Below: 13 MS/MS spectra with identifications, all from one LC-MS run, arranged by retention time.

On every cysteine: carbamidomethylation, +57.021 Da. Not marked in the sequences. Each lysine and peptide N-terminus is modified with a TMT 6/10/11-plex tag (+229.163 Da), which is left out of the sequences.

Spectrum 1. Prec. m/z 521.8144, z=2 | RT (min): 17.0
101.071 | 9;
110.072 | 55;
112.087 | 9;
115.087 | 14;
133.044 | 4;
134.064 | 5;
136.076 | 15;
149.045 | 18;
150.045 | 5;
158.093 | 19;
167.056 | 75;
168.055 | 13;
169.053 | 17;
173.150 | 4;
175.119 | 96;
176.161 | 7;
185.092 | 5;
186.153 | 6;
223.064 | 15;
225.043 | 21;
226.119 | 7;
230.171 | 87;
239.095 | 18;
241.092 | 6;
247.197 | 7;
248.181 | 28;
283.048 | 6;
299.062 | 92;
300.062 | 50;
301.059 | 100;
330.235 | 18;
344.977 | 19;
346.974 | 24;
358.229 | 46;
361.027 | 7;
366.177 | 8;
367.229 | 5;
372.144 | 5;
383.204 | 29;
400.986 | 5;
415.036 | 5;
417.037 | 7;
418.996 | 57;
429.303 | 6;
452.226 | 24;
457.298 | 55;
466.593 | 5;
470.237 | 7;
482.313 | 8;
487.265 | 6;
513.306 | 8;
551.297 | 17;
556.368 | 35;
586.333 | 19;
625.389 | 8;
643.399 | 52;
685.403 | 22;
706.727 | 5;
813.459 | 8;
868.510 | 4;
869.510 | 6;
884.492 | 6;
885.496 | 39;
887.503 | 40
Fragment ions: y1 175.119; whole tag 230.171; b2 457.298; b4 643.399; b1 358.229; b3 556.368; y3-NH3 383.204; y6 685.403; y1-NH3 158.093; y5 586.333; a1 330.235; Imm-R-NH3 112.087; Imm-Q 101.071; prec-NH3^2+ 513.306; b4-H2O 625.389; y4-NH3 470.237; a2 429.303; y4 487.265; b6 868.510
Proposed peptide: QVVSPQR (0.98)
Mods: only the fixed ones
Mass error: +0.8 ppm
Share of listed intensity explained: 38%
Measured neutral mass: 1041.614 Da

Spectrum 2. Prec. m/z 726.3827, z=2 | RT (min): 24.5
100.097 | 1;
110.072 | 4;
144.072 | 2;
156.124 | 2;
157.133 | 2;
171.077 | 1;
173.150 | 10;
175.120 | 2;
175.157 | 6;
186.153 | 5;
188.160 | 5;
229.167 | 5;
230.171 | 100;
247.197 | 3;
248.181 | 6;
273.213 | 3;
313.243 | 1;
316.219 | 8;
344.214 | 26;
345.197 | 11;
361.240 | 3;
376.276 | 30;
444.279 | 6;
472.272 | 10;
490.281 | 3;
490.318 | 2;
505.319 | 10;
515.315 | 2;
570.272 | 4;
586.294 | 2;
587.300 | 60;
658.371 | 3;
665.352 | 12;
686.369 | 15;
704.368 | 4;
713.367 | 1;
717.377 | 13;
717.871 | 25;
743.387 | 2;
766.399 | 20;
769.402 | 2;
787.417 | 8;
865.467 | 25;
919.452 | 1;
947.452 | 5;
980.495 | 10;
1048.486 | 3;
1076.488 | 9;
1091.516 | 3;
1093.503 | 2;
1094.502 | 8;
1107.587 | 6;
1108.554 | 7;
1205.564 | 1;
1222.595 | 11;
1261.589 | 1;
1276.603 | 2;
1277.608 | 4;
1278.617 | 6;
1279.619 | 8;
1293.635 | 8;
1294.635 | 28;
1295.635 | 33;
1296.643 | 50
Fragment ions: whole tag 230.171; b3 587.300; y1 376.276; b1 344.214; prec-NH3^2+ 717.871; y5 865.467; y4 766.399; b4 686.369; prec-H2O^2+ 717.377; y3 665.352; b2 472.272; y6 980.495; y2 505.319; b7 1076.488; a1 316.219; b5 787.417; y7 1108.554; a2 444.279; b6 947.452; b3-NH3 570.272; a4 658.371; b5-H2O 769.402; a6 919.452
Proposed peptide: NQDVTCEK (0.99)
Mods: only the fixed ones
Mass error: +1.2 ppm
Share of listed intensity explained: 61%
Measured neutral mass: 1450.751 Da

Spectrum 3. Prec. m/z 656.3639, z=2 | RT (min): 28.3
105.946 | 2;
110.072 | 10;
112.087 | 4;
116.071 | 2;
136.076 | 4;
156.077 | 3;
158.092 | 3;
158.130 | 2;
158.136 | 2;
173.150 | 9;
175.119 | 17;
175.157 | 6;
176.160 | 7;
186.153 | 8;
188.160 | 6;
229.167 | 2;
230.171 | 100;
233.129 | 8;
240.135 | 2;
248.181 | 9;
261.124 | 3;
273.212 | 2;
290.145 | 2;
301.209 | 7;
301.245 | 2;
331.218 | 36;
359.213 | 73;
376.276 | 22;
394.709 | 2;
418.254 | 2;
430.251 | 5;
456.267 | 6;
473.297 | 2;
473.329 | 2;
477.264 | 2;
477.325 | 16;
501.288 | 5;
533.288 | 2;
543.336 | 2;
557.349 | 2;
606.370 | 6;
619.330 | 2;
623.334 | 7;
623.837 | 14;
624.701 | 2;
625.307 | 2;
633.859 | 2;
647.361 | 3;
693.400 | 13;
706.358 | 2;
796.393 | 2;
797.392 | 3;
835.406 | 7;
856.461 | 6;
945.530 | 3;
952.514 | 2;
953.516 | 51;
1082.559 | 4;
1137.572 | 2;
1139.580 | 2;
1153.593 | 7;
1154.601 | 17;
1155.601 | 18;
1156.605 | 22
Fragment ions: whole tag 230.171; b1 359.213; y6 953.516; a1 331.218; y1 376.276; y2 477.325; y4 693.400; internal PY-CO 233.129; b5 835.406; b2 456.267; y3 606.370; y5 856.461; Imm-Y 136.076; prec-H2O^2+ 647.361; internal PY 261.124; y6^2+ 477.264; b4 706.358; b3 619.330
Proposed peptide: EPYSETK (0.99)
Mods: only the fixed ones
Mass error: +0.7 ppm
Share of listed intensity explained: 60%
Measured neutral mass: 1310.713 Da

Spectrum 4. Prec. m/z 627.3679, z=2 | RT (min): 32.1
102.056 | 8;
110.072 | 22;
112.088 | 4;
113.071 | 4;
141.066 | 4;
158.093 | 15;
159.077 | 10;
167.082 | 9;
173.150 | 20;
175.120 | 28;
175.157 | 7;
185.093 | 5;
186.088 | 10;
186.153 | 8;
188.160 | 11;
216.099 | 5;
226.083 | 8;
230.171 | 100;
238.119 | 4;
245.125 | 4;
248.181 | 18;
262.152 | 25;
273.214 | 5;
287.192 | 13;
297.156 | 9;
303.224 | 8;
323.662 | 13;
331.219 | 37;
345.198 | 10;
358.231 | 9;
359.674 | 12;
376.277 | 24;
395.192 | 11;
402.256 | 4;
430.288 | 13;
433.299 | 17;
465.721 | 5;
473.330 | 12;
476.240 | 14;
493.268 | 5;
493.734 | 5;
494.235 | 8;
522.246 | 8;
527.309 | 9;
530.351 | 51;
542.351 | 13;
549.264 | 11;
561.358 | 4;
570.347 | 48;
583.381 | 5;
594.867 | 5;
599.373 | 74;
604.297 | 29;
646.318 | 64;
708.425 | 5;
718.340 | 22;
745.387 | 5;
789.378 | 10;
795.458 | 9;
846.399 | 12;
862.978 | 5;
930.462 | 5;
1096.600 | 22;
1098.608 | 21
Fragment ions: whole tag 230.171; y1 376.277; y2 433.299; b1 287.192; y5 795.458; b2 358.231; y4 708.425; y3 561.358
Proposed peptide: GATSFQGK (0.90)
Mods: only the fixed ones
Mass error: +2.5 ppm
Share of listed intensity explained: 18%
Measured neutral mass: 1252.721 Da
Likely co-fragmented peptide: DMQNAGTGGAVPSAESR/3 at m/z 626.30, with y1 175.120; y2 262.152; b2 476.240; y5 549.264; b3 604.297; y6 646.318; b4 718.340; y7 745.387; b5 789.378; b6 846.399; y10 930.462

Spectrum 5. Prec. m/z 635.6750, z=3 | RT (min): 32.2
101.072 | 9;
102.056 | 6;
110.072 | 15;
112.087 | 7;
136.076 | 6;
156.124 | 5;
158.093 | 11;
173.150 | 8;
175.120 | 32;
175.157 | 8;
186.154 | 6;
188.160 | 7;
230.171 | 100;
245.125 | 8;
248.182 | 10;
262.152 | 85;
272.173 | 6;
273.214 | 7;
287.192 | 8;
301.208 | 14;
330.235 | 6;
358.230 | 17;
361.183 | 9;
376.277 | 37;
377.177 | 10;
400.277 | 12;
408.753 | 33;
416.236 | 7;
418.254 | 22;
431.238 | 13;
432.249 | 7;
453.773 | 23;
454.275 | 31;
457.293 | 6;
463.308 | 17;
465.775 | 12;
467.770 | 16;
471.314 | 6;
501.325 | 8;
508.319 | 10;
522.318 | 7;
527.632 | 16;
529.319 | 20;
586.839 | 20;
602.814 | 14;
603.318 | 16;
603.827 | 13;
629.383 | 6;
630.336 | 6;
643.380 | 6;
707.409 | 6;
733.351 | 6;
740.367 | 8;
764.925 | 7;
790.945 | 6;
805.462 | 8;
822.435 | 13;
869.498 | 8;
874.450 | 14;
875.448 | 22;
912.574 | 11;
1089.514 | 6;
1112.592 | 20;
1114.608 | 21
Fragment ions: whole tag 230.171; y2 262.152; b4^2+ 408.753; y1 175.120; b7^2+ 586.839; b11^2+ 822.435; b5^2+ 465.775; y1-NH3 158.093; y3 377.177; Imm-Q 101.072; y2-NH3 245.125; b1 287.192; Imm-R-NH3 112.087; b10^2+ 764.925; b6^2+ 522.318; b9^2+ 707.409; y6 733.351; Imm-E 102.056; b8^2+ 643.380; y9 1089.514
Proposed peptide: GKGDNIELQDDSR (0.99)
Mods: only the fixed ones
Mass error: +1.4 ppm
Share of listed intensity explained: 42%
Measured neutral mass: 1904.003 Da

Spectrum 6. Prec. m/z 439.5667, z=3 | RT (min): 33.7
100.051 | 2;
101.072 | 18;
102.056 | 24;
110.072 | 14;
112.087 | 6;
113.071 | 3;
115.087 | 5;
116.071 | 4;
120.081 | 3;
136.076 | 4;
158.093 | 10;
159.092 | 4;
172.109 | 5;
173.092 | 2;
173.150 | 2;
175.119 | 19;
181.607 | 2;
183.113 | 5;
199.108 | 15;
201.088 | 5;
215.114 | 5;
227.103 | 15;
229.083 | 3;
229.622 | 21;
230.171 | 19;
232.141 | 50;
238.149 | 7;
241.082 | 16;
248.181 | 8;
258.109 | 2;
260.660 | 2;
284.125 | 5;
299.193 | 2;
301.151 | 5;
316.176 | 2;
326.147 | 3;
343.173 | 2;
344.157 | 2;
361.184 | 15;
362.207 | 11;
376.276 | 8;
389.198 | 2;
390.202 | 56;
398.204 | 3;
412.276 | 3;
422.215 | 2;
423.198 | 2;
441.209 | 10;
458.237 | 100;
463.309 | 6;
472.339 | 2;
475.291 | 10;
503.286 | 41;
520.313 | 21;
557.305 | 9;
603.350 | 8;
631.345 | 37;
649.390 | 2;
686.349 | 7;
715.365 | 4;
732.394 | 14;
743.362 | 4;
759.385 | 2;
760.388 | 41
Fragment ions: y4 458.237; b1 390.202; y2 232.141; b4 760.388; b2 503.286; b3 631.345; Imm-E 102.056; y4^2+ 229.622; y1 175.119; whole tag 230.171; Imm-Q 101.072; y3 361.184; internal PE-CO 199.108; internal PE 227.103; a4 732.394; a1 362.207; a2 475.291; y1-NH3 158.093; y4-NH3 441.209; y5 557.305; a3 603.350; y6 686.349; Imm-R-NH3 112.087; y2-NH3 215.114; internal PEG 284.125; b4-NH3 743.362; internal QE 258.109; y3-H2O 343.173; y3-NH3 344.157
Proposed peptide: CLQEVPEGR (0.99)
Mods: only the fixed ones
Mass error: +1.9 ppm
Share of listed intensity explained: 77%
Measured neutral mass: 1315.678 Da

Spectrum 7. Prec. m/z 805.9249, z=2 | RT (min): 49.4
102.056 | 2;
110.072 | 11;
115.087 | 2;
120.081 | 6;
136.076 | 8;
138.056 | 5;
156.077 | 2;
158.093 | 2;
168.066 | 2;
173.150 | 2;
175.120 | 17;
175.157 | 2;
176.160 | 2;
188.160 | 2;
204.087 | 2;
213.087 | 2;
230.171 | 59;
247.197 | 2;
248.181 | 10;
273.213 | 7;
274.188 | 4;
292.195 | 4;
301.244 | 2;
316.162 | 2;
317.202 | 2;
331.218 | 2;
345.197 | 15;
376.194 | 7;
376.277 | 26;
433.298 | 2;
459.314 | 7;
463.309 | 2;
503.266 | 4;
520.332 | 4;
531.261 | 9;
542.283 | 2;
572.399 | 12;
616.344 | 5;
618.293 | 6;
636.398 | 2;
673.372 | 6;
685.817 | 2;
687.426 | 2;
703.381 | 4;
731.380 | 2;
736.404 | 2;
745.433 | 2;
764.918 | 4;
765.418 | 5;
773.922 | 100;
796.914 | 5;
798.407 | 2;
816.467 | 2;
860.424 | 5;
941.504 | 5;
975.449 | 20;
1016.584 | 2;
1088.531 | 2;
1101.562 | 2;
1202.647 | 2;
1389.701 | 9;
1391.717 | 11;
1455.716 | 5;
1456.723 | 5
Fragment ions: prec-CH4SO^2+ 773.922; whole tag 230.171; y1 376.277; b7 975.449; b1 345.197; y3-CH4SO 572.399; b3 531.261; y2-CH4SO 459.314; b4 618.293; b6 860.424; prec-H2O^2+ 796.914; a3 503.266; a5 703.381; b5 731.380; y9-CH4SO 1202.647; y5-CH4SO 816.467; Imm-E 102.056; y7-CH4SO 1016.584; y4-CH4SO 687.426; a1 317.202; y3 636.398; b8 1088.531
Proposed peptide: DGESLEDLM(ox)K (0.99)
Mods: oxidation on M9
Mass error: +4.8 ppm
Share of listed intensity explained: 61%
Measured neutral mass: 1609.835 Da

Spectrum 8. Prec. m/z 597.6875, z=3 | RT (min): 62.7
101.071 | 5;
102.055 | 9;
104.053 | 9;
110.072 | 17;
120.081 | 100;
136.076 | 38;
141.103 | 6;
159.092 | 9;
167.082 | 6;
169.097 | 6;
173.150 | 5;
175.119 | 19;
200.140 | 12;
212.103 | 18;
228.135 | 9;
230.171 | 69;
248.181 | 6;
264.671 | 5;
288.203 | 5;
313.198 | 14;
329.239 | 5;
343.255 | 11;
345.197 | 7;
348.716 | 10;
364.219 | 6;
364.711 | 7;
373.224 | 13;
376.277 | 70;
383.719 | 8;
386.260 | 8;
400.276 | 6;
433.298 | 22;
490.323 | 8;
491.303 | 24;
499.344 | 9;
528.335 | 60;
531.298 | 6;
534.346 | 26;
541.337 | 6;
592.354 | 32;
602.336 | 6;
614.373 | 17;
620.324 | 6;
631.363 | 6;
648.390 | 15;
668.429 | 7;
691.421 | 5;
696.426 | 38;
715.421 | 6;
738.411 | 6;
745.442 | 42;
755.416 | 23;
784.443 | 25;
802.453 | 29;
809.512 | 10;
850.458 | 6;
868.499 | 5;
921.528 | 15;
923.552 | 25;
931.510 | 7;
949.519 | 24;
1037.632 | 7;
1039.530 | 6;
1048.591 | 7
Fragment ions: y1 376.277; whole tag 230.171; b3 528.335; Imm-Y 136.076; b5 696.426; y3 592.354; b7 923.552; y2 491.303; y4 755.416; b1 343.255; b6 809.512; a5 668.429; b2 400.276; y5 868.499; Imm-Q 101.071
Proposed peptide: LGQPAINIYTDK (0.99)
Mods: only the fixed ones
Mass error: +3.5 ppm
Share of listed intensity explained: 40%
Measured neutral mass: 1790.041 Da
Likely co-fragmented peptide: VGLDTSFVPNTGK/3 at m/z 598.35, with b2 386.260; y2 433.298; b3 499.344; y3 534.346; b4 614.373; y4 648.390; b5 715.421; y5 745.442; b6 802.453; b7 949.519; b8 1048.591

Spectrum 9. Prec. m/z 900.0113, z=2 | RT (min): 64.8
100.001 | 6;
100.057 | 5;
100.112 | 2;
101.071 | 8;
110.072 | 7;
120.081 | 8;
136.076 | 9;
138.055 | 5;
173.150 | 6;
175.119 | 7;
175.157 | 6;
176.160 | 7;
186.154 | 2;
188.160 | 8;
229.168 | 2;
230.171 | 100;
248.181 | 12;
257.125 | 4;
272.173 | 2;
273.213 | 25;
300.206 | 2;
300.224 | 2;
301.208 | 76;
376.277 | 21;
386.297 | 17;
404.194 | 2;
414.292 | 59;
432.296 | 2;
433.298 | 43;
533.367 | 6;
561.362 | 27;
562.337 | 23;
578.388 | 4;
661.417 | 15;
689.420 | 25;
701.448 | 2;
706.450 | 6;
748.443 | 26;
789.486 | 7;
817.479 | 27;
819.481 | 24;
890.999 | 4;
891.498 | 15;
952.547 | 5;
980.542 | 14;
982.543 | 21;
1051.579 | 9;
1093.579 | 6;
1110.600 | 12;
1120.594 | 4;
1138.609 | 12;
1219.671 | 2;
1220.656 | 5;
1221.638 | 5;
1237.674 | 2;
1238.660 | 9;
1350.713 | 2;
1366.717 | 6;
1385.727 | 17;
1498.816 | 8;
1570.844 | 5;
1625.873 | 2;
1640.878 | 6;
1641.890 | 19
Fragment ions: whole tag 230.171; b1 301.208; b2 414.292; y2 433.298; b3 561.362; b5 817.479; y5 748.443; a1 273.213; b4 689.420; y6 819.481; y3 562.337; y7 982.543; y1 376.277; y10 1385.727; a2 386.297; prec-NH3^2+ 891.498; b6 980.542; y8 1110.600; b8 1138.609; y9 1238.660; Imm-Y 136.076; b7 1051.579; Imm-F 120.081; y11 1498.816; Imm-Q 101.071; a5 789.486; b10 1366.717; y8-NH3 1093.579; a3 533.367; y9-NH3 1221.638; b9-NH3 1220.656; a6 952.547; prec-H2O^2+ 890.999; b8-H2O 1120.594; internal QQ 257.125; b9-H2O 1219.671; internal FQQ 404.194; b9 1237.674
Proposed peptide: AIFQQYASVEGK (0.99)
Mods: only the fixed ones
Mass error: +2.8 ppm
Share of listed intensity explained: 83%
Measured neutral mass: 1798.008 Da

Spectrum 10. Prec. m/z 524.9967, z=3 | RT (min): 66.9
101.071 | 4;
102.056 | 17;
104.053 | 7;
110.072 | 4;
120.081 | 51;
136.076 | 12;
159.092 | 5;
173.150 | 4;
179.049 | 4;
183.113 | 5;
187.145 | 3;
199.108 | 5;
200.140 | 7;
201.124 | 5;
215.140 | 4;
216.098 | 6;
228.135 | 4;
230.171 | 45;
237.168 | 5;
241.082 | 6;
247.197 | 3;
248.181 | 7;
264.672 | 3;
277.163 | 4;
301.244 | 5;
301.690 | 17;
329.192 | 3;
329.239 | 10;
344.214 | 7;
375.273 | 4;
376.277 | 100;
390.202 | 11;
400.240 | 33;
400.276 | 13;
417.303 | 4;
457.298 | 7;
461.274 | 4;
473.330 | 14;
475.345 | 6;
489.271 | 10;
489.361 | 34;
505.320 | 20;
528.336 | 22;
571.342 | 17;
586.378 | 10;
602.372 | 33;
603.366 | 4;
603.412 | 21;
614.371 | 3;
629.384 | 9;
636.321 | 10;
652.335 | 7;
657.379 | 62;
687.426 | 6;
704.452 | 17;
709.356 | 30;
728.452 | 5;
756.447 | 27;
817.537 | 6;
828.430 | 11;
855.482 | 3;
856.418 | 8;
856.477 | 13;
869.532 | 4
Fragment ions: y1 376.277; b4 657.379; whole tag 230.171; y2 489.361; b5 756.447; b3 528.336; y4 704.452; Imm-E 102.056; b2 400.276; b1 329.239; y3-NH3 586.378; a4 629.384; internal NL-CO 200.140; y4-NH3^2+ 344.214; internal TN 216.098; y5 817.537; y4-NH3 687.426; a5 728.452; a1 301.244; internal NL 228.135; b6 869.532; internal LT 215.140; Imm-Q 101.071; internal LT-CO 187.145
Proposed peptide: VAQEVLTNLK (0.99)
Mods: only the fixed ones
Mass error: +1.9 ppm
Share of listed intensity explained: 50%
Measured neutral mass: 1571.968 Da

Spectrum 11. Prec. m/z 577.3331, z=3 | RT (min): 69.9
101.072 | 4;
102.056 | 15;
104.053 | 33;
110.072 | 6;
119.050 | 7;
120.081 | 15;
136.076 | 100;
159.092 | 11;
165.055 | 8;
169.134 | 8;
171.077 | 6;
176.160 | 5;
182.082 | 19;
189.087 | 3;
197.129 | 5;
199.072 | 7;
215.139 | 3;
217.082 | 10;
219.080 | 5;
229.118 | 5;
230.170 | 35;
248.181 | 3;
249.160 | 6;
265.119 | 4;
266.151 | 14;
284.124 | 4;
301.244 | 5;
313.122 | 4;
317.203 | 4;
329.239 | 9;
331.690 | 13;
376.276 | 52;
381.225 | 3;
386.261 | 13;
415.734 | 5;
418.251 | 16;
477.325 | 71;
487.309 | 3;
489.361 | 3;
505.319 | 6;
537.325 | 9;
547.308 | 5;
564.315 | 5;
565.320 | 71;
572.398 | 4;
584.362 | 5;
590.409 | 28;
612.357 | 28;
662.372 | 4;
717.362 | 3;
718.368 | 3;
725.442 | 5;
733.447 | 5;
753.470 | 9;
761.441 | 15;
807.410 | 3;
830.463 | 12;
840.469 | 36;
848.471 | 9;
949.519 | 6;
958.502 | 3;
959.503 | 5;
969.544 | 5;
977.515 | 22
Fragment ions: Imm-Y 136.076; b3 565.320; y2 477.325; y1 376.276; whole tag 230.170; y3 590.409; b7 977.515; b2 418.251; b5 761.441; Imm-F 120.081; Imm-E 102.056; b6-H2O 830.463; internal SE 217.082; y4 753.470; a3 537.325; b6 848.471; internal PV-CO 169.134; internal SE-H2O 199.072; a7 949.519; a5 733.447; b7-H2O 959.503; b3-H2O 547.308; internal PV 197.129; y6 969.544; b1 317.203; b4 662.372; y3-H2O 572.398; internal LT 215.139; internal SE-CO 189.087
Proposed peptide: STFPVSEYLTK (0.99)
Mods: only the fixed ones
Mass error: +4.1 ppm
Share of listed intensity explained: 65%
Measured neutral mass: 1728.977 Da

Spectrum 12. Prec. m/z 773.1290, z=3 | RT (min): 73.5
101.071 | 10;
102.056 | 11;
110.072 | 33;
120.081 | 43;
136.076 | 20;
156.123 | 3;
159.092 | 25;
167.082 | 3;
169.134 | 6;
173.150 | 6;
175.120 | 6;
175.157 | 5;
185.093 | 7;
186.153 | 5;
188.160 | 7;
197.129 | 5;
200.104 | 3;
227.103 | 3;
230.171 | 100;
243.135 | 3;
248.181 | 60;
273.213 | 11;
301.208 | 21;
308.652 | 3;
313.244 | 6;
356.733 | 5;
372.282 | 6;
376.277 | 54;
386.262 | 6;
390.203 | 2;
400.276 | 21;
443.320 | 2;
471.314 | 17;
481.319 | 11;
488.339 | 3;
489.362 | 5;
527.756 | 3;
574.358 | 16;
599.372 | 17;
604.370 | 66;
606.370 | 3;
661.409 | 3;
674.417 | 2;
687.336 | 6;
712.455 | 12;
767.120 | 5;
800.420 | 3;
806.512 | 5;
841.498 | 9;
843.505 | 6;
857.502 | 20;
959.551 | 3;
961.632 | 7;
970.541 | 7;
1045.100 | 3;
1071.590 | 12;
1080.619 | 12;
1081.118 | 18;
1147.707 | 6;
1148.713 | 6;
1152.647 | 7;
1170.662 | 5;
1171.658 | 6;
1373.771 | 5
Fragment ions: whole tag 230.171; y3 604.370; y1 376.277; Imm-W 159.092; b1 301.208; b2 400.276; b11^2+ 857.502; b3 471.314; b4 599.372; y5^2+ 574.358; b5 712.455; b8 1071.590; Imm-E 102.056; y4^2+ 481.319; a1 273.213; Imm-Q 101.071; b6 841.498; y4 961.632; b7 970.541; b9-H2O 1152.647; y5 isotope 1148.713; a2 372.282; b9 isotope 1171.658; y5 1147.707; b9 1170.662; prec-H2O^3+ 767.120; y12^2+ 959.551; internal AQ 200.104; internal LE 243.135; a3 443.320; y7^2+ 674.417
Proposed peptide: AVAQLEETVWKPMK (0.90)
Mods: only the fixed ones
Mass error: +7.2 ppm
Share of listed intensity explained: 62%
Measured neutral mass: 2316.365 Da

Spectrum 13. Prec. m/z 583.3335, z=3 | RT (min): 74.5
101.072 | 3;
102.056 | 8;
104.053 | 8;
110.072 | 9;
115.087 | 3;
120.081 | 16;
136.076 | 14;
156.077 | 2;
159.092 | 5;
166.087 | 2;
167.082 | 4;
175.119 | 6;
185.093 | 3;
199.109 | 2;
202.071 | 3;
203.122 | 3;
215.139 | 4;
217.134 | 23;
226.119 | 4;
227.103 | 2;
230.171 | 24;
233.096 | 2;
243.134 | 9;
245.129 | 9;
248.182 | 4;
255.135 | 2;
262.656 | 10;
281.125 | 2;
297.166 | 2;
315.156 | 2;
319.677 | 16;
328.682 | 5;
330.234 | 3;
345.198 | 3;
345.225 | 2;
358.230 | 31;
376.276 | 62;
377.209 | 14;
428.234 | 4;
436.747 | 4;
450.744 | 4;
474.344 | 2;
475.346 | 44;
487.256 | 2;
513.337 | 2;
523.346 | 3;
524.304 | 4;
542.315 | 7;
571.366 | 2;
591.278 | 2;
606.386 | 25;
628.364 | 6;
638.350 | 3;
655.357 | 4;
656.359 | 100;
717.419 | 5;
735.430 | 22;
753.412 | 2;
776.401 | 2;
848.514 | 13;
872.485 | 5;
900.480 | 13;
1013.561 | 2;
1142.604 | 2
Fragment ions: b4 656.359; y1 376.276; y2 475.346; b1 358.230; y3 606.386; whole tag 230.171; internal PF-CO 217.134; y4 735.430; Imm-F 120.081; b6 900.480; y5 848.514; internal LE 243.134; internal PF 245.129; Imm-E 102.056; Imm-M 104.053; b3 542.315; a4 628.364; y4-H2O 717.419; a6 872.485; b3-H2O 524.304; internal PS-H2O 167.082; internal LE-CO 215.139; a1 330.234; internal PS 185.093; b4-H2O 638.350; Imm-Q 101.072; internal PFLE 487.256; b8 1142.604; b7 1013.561; b5 753.412
Proposed peptide: QPSNPFLEMVK (0.99)
Mods: only the fixed ones
Mass error: +2.4 ppm
Share of listed intensity explained: 76%
Measured neutral mass: 1746.979 Da

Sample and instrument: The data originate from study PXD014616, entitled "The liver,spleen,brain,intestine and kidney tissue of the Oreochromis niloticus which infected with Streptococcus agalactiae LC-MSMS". The sample was obtained from Oreochromis niloticus niloticus. Sample conditions: fraction: 5. The proteins had been digested by trypsin. Spectra were acquired by HCD fragmentation; the instrument was Q Exactive.